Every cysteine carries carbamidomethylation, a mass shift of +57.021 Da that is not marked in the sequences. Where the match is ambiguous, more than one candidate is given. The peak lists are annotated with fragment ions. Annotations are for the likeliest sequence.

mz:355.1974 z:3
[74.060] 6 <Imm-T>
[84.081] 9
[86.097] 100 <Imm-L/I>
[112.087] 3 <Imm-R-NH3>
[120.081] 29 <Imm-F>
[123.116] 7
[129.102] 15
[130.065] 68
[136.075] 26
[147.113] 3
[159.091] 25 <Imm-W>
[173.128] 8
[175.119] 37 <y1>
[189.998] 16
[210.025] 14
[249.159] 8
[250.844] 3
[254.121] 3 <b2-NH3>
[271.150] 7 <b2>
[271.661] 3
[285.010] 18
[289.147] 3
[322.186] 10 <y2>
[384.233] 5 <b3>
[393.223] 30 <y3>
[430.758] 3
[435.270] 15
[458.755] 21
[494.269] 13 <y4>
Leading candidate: NRLWTAFR, confident, 99%
Modifications: none; Molecular formula: C49H74N16O11; Theoretical neutral mass: 1062.5723 Da; Precursor error: -1.8 ppm; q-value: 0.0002; Observed mass: 1062.570 Da; Residues the ladder does not order: N1-R2

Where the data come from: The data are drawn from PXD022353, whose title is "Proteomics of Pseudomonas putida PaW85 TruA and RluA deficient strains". The sample was obtained from Pseudomonas putida KT2440. Recorded for this sample: strain: PaW85 (KT2440 isogenic); material: whole cells; genotype: rluA deletion; medium: M9 glucose + casamino acids; time: mid-log phase. Digestion: trypsin. Instrument | LTQ Orbitrap XL.